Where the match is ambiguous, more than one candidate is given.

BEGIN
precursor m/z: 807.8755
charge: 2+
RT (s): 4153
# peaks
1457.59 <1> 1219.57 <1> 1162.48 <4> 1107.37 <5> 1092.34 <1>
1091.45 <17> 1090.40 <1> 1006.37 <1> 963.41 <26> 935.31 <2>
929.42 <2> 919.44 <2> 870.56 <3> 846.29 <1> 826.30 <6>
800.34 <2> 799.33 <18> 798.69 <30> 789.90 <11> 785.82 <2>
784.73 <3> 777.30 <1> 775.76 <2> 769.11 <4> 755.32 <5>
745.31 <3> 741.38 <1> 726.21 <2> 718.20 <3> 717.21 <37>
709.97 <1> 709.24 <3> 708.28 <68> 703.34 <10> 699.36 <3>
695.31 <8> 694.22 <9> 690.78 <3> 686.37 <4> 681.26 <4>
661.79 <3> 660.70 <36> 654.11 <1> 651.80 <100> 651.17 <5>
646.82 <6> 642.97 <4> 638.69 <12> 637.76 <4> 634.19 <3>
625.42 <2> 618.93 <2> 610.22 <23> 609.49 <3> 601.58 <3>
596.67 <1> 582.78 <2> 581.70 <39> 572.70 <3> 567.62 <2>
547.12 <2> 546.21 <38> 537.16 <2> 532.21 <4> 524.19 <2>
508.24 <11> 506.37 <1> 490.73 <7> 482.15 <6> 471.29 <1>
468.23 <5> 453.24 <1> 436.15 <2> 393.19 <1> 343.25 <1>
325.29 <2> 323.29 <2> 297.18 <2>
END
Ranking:
1. (tmt)-YDTC(cam)GHQAGTLY (prob. 0.99)
Elemental formula: C67[13C]4H104N17[15N]O23S
Precursor error: +1.1 ppm
Bond coverage: 8 of 11
Organism: Paratrimastix pyriformis
Precursor neutral mass: 1613.736 Da
Order not shown by the fragments: Y1-D2, T3-G5
Annotation: {"453.24": "y4", "1107.37": "y10", "508.24": "b2", "826.30": "b5", "963.41": "b6", "482.15": "b6^2", "1091.45": "b7", "546.21": "b7^2", "1162.48": "b8", "581.70": "b8^2", "610.22": "b9^2", "660.70": "b10^2", "717.21": "b11^2", "651.80": "b10-18^2", "708.28": "b11-18^2", "798.69": "p-18^2", "1092.34": "b7 isotope"}

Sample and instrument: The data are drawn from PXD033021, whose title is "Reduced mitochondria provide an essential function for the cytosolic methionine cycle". The analysed material came from Paratrimastix pyriformis. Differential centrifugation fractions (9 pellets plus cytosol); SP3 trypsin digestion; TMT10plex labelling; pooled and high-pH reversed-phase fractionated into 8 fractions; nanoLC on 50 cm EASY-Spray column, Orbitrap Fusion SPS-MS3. Sample conditions: material: cells; tmt channels: differential centrifugation subcellular fractions (LOPIT). The peptides result from digestion with trypsin. The peptide ions were fragmented by CID; the mass spectrometer was Orbitrap Fusion. Fragment m/z values are accurate only to about 0.5.